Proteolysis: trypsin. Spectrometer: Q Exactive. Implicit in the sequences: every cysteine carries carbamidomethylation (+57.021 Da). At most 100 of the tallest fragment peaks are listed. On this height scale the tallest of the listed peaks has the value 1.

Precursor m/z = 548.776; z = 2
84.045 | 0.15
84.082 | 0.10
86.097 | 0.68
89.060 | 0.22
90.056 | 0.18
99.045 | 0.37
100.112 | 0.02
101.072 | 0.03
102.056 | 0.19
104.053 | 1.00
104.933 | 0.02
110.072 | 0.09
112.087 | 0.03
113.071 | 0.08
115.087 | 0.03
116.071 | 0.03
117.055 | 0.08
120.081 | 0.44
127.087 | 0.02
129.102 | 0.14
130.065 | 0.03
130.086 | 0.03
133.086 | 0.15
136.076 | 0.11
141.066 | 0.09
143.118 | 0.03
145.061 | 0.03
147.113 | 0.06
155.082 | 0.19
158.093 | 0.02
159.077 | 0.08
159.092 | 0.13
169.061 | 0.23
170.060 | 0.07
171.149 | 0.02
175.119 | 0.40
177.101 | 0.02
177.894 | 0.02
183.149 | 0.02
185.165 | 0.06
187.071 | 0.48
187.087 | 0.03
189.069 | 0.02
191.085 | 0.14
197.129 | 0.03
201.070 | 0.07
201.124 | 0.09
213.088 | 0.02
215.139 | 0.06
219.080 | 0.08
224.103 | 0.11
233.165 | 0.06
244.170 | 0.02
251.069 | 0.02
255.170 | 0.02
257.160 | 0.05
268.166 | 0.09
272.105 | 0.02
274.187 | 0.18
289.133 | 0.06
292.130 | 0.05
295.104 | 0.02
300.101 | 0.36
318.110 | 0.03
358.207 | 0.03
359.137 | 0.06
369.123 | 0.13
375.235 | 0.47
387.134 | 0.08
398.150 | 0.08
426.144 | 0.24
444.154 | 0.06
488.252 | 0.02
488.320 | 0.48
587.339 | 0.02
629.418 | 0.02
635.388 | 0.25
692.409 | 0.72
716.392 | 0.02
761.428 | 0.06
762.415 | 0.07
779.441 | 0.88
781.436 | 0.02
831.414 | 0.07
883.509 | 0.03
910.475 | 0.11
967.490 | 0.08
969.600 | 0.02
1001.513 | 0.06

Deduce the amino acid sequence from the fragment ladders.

With m/z 548.776 and charge 2+, the precursor has a neutral mass of 1095.537 Da.

y series, read from the C-terminus, starting from water plus a proton (19.018):
y1 175.119: +156.101 = R
y2 274.187: +99.068 = V
y3 375.235: +101.048 = T
y4 488.320: +113.085 = L/I
y5 635.388: +147.068 = F
y6 692.409: +57.021 = G
y7 779.441: +87.032 = S
y8 910.475: +131.034 = M
What remains between the final y ion and the whole peptide (MH+)? 186.07 = a mass that would fit W, or A + D, or E + G

b series, reading in from the N-terminus, initial value a proton (1.007):
b(n) 187.071: +186.064 = a mass that would fit W, or A + D, or E + G
b(n) 318.110: +131.039 = M

Sequence with mass gaps: (186.064 Da)MSGFLTVR. Read L as L or I.

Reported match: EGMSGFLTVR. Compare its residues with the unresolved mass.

186.064 = EG (calculated 186.064)
Total: 1095.538 Da calculated, 1095.537 Da from the precursor.

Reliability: 99%
Peak assignments:
y1	175.119
y2	274.187
y3	375.235
y4	488.320
y5	635.388
y6	692.409
y7	779.441
y8	910.475
b2	187.071
b3	318.110
y1-NH3	158.093
y2-NH3	257.160
y3-NH3	358.207
y7-H2O	761.428
y7-NH3	762.415
b2-H2O	169.061
b3-H2O	300.101
b4-H2O	387.134
b5-H2O	444.154
a1	102.056
a2	159.077
int SG	145.061
int GM	189.069
int MS-CO	191.085
int LT-H2O	197.129
int MS-H2O	201.070
int TV	201.124
int LT	215.139
int MS	219.080
int SGF	292.130
immonium E-H2O	84.045
immonium L/I	86.097
immonium M	104.053
immonium R-NH3	112.087
immonium F	120.081